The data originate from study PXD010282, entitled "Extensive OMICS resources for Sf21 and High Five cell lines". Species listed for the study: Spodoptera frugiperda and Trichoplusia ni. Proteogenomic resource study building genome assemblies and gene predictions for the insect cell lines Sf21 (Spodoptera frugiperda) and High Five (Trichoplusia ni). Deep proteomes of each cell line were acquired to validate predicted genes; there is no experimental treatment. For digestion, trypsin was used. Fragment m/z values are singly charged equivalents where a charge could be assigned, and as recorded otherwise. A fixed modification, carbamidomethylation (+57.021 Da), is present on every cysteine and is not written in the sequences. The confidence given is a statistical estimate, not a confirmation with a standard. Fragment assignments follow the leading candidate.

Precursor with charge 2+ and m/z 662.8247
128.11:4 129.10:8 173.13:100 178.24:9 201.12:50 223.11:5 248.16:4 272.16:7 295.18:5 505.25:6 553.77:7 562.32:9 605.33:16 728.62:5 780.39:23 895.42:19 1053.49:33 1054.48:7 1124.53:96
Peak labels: 248.16 -> y2+, 562.32 -> y5+, 780.39 -> y7+, 895.42 -> y8+, 1053.49 -> y10+, 1124.53 -> y11+, 201.12 -> b2+, 272.16 -> b3+, 129.10 -> y1-H2O+, 553.77 -> y11-H2O++, 173.13 -> a2+
Hits:
* TVAGTDSMTNVTK [very high, 99%]
Elemental formula: C53H93N15O22S | Mass error: +0.6 ppm | Explained intensity: 86% | Bonds covered: 6 of 12 | Protein match: Trimethylguanosine synthase (LOC113497567, A0A7E5VXW6) | Measured neutral mass: 1323.635 Da